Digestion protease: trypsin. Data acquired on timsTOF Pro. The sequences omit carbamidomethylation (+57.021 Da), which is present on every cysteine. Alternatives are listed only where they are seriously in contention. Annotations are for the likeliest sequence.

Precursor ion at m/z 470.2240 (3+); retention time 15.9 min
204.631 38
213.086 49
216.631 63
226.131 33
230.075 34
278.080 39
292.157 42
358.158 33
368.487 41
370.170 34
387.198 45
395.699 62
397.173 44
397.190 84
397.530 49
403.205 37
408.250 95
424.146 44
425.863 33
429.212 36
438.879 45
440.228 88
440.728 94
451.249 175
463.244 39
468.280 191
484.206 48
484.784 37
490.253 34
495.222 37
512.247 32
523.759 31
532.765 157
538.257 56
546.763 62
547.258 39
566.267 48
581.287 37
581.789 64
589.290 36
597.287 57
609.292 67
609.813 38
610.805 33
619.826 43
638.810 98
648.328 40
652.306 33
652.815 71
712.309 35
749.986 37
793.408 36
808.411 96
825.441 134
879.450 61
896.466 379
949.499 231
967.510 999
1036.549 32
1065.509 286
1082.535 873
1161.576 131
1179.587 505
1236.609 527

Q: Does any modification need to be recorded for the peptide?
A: No reportable modification.

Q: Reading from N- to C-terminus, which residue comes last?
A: Arginine, written R.

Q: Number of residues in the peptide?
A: Peptide length = 13 residues.

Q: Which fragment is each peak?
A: 213.09 = internal PD | 226.13 = y3-NH3++ | 230.08 = b3 | 292.16 = y4++ | 424.15 = b5-H2O | 440.23 = y7-NH3++ | 440.73 = y7-NH3++ M+1 | 451.25 = y3-NH3 | 468.28 = y3 | 484.21 = internal PDAAE | 495.22 = internal EIDH | 532.77 = y9-H2O++ | 581.29 = y10-H2O++ | 581.79 = y10-NH3++ | 597.29 = internal PDAAEI | 638.81 = y12-NH3++ | 808.41 = y6-NH3 | 825.44 = y6 | 879.45 = y7-NH3 | 896.47 = y7 | 949.50 = y8-H2O | 967.51 = y8 | 1065.51 = y9-NH3 | 1082.54 = y9 | 1161.58 = y10-H2O | 1179.59 = y10 | 1236.61 = y11

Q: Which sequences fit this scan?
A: DGGPDAAEIDHRR
Conf.: 99%

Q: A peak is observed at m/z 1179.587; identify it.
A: Ion y10 is the peak at m/z 1179.587: the last 10 residues (PDAAEIDHRR), charge 1+.

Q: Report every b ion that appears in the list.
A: b3.

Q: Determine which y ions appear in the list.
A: y3, y4, y6, y7, y8, y9, y10 and y11.